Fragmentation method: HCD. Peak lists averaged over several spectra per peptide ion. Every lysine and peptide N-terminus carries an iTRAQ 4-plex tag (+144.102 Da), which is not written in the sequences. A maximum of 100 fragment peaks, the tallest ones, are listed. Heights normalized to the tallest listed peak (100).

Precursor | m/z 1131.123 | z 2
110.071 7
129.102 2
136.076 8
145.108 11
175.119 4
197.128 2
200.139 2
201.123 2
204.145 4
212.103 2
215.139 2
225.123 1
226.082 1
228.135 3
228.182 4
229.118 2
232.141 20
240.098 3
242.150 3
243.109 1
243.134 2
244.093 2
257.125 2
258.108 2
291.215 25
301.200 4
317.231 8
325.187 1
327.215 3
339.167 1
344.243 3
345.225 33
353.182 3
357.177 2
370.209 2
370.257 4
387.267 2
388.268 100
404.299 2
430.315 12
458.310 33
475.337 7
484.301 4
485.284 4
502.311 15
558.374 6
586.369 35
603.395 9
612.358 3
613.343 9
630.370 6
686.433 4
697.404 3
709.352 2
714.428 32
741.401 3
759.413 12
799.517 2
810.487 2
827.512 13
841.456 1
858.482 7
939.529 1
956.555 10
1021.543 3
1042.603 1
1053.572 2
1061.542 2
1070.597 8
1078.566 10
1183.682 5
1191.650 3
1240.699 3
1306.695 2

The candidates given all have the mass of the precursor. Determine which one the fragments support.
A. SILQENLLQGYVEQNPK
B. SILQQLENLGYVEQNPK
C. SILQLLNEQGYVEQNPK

Choice B (SILQQLENLGYVEQNPK). The number of matched b and y ions is 14 for A, 19 for B and 14 for C.

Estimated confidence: secure, 99%
Peaks accounted for:
imm(Y) 136.076
intact tag 145.108
internal NL-CO 200.139
internal VE-CO 201.123
a1 204.145
internal NP 212.103
internal LE-CO 215.139
internal LE-H2O 225.123
internal EN-H2O 226.082
internal NL 228.135
internal VE 229.118
b1 232.141
internal EQ-H2O 240.098
internal LQ 242.150
internal QN 243.109
internal LE 243.134
internal EN 244.093
internal QQ 257.125
internal EQ 258.108
y1 291.215
a2 317.231
b2-H2O 327.215
internal LEN-H2O 339.167
b2 345.225
internal LEN 357.177
internal LQQ 370.209
y2-H2O 370.257
y2 388.268
a3 430.315
b3 458.310
y3-H2O 484.301
y3-NH3 485.284
y3 502.311
a4 558.374
b4 586.369
y4-H2O 612.358
y4-NH3 613.343
y4 630.370
a5 686.433
b5-NH3 697.404
y11-NH3^2 709.352
b5 714.428
y5-H2O 741.401
y5 759.413
a6 799.517
b6-NH3 810.487
b6 827.512
y6-NH3 841.456
y6 858.482
b7-NH3 939.529
b7 956.555
y7 1021.543
a8 1042.603
b8-NH3 1053.572
y8-NH3 1061.542
b8 1070.597
y8 1078.566
b9 1183.682
y9 1191.650
b10 1240.699